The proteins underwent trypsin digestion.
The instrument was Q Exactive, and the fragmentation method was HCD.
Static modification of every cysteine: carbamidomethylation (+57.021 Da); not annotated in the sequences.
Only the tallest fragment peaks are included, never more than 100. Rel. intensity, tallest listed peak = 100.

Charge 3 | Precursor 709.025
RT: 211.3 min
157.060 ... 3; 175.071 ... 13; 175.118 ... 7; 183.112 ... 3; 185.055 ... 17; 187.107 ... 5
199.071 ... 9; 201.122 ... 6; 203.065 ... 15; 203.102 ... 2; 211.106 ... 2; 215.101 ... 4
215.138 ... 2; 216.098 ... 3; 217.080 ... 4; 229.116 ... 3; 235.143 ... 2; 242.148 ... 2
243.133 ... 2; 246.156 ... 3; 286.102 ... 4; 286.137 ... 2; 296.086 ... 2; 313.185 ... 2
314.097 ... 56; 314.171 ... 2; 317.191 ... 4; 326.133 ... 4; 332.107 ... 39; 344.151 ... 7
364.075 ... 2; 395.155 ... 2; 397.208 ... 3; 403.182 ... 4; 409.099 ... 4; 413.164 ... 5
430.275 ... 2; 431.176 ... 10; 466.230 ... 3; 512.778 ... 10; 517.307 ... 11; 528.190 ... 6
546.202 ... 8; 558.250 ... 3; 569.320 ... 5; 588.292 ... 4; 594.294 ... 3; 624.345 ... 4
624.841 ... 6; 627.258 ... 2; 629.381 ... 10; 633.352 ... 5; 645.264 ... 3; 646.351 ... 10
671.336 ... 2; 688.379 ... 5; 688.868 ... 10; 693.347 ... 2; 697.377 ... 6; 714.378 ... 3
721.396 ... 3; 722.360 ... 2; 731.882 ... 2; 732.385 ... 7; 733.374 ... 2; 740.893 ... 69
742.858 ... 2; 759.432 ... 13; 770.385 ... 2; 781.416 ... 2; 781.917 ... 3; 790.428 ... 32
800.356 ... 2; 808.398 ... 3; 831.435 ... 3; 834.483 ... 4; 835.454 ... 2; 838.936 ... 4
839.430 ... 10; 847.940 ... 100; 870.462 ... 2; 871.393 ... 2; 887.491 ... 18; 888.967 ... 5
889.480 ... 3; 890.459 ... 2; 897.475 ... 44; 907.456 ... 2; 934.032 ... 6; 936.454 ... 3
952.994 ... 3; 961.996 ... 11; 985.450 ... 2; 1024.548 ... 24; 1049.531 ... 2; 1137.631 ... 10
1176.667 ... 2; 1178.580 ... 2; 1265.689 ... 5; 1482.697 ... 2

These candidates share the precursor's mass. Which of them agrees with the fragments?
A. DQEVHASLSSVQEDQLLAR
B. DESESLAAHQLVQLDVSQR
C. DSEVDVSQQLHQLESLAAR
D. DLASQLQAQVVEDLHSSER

Answer: C
Count the b and y ions that match: 2 for A, 4 for B, 25 for C and 2 for D.

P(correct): 0.99
Matched peaks:
175.118: y(1)
246.156: y(2)
317.191: y(3)
430.275: y(4)
517.307: y(5)
646.351: y(6)
759.432: y(7)
887.491: y(8)
1024.548: y(9)
512.778: y(9) 2+
1137.631: y(10)
569.320: y(10) 2+
1265.689: y(11)
633.352: y(11) 2+
697.377: y(12) 2+
740.893: y(13) 2+
790.428: y(14) 2+
847.940: y(15) 2+
897.475: y(16) 2+
961.996: y(17) 2+
203.065: b(2)
332.107: b(3)
431.176: b(4)
546.202: b(5)
645.264: b(6)
870.462: y(8)-NH3
624.345: y(11)-H2O 2+
624.841: y(11)-NH3 2+
688.379: y(12)-H2O 2+
688.868: y(12)-NH3 2+
731.882: y(13)-H2O 2+
732.385: y(13)-NH3 2+
781.416: y(14)-H2O 2+
781.917: y(14)-NH3 2+
838.936: y(15)-H2O 2+
839.430: y(15)-NH3 2+
888.967: y(16)-NH3 2+
952.994: y(17)-H2O 2+
185.055: b(2)-H2O
314.097: b(3)-H2O
413.164: b(4)-H2O
528.190: b(5)-H2O
627.258: b(6)-H2O
175.071: a(2)
403.182: a(4)
183.112: internal-SL-H2O
187.107: internal-VS
199.071: internal-SE-H2O
201.122: internal-SL
211.106: internal-EV-H2O
215.101: internal-VD
215.138: internal-LE-CO
216.098: internal-SQ
217.080: internal-SE
229.116: internal-EV
242.148: internal-QL
243.133: internal-LE
314.171: internal-VDV